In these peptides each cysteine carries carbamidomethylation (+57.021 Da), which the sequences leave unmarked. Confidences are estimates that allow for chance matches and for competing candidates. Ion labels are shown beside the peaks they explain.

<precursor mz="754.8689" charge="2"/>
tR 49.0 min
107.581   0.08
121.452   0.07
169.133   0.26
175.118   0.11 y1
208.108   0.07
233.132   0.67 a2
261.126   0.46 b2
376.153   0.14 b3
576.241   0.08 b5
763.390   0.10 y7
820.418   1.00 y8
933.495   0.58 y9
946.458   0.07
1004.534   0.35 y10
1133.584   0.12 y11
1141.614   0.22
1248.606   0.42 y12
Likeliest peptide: M(+15.99)LDEALGSTEGLTR 0.99
Molecular formula: C61H105N17O25S; Precursor error: +2.9 ppm; Explained intensity: 84%; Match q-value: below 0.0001; Order taken from the database: M1-L2, S8-T13

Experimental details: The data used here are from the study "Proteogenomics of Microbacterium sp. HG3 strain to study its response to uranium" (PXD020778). In terms of species, the sample is from Microbacterium sp. Digestion protease: trypsin. The instrument in this experiment was Q Exactive HF.